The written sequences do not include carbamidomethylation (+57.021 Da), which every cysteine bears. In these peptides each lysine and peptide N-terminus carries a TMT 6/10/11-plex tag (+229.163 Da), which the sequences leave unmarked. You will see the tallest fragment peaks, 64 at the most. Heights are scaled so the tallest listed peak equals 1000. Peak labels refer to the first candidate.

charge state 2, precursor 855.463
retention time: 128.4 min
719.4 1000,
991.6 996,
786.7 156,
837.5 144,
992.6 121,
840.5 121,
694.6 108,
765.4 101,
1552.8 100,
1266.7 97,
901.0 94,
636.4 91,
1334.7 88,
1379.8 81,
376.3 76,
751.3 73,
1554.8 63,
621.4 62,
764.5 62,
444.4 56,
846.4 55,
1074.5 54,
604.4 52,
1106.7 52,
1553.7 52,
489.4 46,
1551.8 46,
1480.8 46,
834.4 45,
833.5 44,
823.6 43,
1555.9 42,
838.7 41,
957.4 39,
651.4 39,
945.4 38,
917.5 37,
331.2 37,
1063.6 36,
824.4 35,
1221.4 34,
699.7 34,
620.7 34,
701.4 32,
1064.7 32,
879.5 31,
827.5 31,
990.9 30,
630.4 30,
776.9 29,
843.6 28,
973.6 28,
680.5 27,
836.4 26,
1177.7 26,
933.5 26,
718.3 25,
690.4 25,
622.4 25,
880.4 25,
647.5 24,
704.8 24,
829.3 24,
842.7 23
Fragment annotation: 376.3 y1+ +K, 489.4 y2+ +L, 636.4 y3+ +F, 765.4 y4+ +E, 991.6 y6+ +PE, 1106.7 y7+ +D, 1266.7 y8+ +C, 1379.8 y9+ +I, 690.4 y9++, 331.2 b1+ +T, 444.4 b2+ +I, 604.4 b3+ +C, 719.4 b4+ +D, 945.4 b6+ +PE, 1074.5 b7+ +E, 1334.7 b9+ +FL, 973.6 y6-H2O+, 701.4 b4-H2O+, 917.5 a6+, 992.6 y6+ M+1
Best match: TICDPEEFLK
Estimated confidence: near certain
Modifications: only the fixed ones
Chemical formula: C71[13C]8H126N14[15N]2O23S
Calculated mass: 1708.9112 Da
Backbone bonds with an ion: 8 of 9
Protein match: Rho guanine nucleotide exchange factor 6 (ARHGEF6, Q15052)
Taxon: Homo sapiens
Observed mass: 1708.911 Da

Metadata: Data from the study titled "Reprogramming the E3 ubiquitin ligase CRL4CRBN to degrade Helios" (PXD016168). Species of origin: Homo sapiens. Sample conditions: run type: fraction series; strain: Jurkat; material: cells; health: T-cell acute lymphoblastic leukemia cell line; time: 4 hours; tmt channels: vehicle (DMSO) x3, ALV1 1 µM, ALV2 1 µM; fraction: 23. Protein cleavage by trypsin. Setup: Orbitrap Fusion Lumos, CID. Fragments were measured at unit resolution, so match them within 0.5 m/z.